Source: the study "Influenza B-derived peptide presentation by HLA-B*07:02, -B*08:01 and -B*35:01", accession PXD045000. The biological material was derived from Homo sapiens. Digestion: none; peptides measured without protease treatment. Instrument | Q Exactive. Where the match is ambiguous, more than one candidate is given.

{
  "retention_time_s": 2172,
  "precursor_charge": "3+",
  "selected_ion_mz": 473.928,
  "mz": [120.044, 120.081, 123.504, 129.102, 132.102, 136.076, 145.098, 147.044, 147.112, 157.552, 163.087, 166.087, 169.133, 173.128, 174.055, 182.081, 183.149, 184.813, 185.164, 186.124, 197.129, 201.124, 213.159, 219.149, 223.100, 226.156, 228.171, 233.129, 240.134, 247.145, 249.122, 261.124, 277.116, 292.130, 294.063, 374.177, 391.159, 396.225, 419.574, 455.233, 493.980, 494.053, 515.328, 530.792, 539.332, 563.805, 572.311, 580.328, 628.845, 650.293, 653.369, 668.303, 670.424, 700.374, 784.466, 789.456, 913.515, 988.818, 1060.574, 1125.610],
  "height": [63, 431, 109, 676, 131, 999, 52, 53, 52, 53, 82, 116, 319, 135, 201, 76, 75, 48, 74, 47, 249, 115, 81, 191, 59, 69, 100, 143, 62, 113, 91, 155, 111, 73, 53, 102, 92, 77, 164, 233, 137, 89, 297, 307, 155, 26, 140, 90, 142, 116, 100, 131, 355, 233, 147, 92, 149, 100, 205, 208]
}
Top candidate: YPVFENPKQGKL [99%]
Chemical formula: C67H102N16O18; Calculated mass: 1418.7558 Da; Backbone bonds with an ion: 7 of 11; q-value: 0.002; Taxon: Homo sapiens; Precursor neutral mass: 1418.762 Da; Residues the ladder does not order: P7-K11
Annotated peaks: {"120.08": "imm(F)", "132.10": "y1", "136.08": "imm(Y)", "233.13": "a2", "261.12": "b2", "391.16": "internal FEN", "419.57": "y11+++", "530.79": "y9++", "539.33": "internal PKQGK", "580.33": "y10++", "628.85": "y11++", "670.42": "y6", "784.47": "y7", "913.52": "y8", "1060.57": "y9"}